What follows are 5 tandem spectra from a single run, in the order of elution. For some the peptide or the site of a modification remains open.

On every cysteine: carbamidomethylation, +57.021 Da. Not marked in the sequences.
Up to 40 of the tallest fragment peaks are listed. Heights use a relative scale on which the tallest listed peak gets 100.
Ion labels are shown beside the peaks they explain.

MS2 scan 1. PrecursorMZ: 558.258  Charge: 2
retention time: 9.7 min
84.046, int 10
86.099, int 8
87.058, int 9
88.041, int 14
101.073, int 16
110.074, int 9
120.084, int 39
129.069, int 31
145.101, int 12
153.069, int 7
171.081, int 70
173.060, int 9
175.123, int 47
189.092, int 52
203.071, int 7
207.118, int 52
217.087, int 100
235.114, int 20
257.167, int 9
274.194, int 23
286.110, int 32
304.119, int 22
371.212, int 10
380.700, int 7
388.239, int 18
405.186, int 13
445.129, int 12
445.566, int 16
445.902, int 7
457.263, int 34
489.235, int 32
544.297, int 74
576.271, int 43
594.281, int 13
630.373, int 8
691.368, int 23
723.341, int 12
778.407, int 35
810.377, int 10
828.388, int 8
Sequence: no reliable match
Neutral mass: 1114.501 Da

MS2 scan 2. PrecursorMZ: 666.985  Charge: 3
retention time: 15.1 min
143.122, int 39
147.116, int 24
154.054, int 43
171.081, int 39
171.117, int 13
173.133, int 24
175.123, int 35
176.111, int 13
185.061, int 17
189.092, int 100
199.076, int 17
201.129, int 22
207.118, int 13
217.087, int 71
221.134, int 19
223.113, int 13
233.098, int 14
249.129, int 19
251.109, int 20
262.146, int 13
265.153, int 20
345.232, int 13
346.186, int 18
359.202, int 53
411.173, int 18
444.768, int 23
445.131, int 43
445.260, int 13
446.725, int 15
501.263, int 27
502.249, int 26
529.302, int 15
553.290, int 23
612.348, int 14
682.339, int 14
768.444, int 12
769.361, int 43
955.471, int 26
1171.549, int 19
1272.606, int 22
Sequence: unidentified
Neutral mass: 1997.933 Da

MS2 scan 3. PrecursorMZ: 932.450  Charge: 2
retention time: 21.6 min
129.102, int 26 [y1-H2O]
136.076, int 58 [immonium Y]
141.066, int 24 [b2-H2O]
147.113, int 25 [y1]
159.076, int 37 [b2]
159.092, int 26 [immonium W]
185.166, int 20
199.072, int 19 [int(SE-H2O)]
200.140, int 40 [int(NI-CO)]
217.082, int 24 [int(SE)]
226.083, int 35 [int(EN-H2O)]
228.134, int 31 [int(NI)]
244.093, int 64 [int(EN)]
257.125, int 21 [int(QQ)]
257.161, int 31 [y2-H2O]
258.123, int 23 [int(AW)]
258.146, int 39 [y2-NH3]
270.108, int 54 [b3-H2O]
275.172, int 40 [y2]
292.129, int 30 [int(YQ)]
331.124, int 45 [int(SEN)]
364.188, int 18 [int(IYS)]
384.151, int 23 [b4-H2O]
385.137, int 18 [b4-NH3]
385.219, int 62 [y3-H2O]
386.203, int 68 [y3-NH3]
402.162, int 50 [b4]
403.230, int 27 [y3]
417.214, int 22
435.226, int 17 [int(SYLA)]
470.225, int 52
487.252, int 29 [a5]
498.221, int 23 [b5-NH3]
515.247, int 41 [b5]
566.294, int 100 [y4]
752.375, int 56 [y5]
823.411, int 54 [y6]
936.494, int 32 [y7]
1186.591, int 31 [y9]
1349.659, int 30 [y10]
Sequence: ASENIYSYLAWYQQK
Confidence in the match: near certain, 99%
Alternative assignments: none in contention
Modified residues: none
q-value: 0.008
Neutral mass: 1862.885 Da

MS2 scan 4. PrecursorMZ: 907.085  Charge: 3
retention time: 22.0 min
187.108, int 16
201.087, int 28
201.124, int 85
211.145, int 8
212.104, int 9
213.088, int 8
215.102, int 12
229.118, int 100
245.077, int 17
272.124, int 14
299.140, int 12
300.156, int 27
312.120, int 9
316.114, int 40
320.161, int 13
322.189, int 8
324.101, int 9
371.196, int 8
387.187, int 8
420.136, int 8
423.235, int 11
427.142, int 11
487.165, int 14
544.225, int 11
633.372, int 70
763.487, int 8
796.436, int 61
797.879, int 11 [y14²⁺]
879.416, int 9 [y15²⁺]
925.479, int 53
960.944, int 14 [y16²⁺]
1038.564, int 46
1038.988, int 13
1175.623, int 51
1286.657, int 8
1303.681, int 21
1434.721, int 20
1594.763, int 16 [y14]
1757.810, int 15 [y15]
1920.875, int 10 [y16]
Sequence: YSAGCIFYYPSFHSTHNPSRAEK
Confidence in the match: toss-up, 60%
Alternative assignments: something unlisted [toss-up, 40%]
Neutral mass: 2718.233 Da

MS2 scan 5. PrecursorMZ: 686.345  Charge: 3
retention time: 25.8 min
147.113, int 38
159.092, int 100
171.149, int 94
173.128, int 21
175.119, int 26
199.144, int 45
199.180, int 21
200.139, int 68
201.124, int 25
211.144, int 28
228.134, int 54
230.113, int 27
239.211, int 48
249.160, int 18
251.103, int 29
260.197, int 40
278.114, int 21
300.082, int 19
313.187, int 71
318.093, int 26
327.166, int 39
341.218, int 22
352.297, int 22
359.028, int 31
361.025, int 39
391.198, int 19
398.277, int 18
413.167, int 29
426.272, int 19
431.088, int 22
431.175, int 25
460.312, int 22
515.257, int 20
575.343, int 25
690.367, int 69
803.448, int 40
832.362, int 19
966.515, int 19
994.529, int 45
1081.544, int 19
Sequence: no peptide assigned
Neutral mass: 2056.013 Da

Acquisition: The sample was digested using trypsin. Tandem mass spectra were obtained on Q Exactive by means of HCD fragmentation.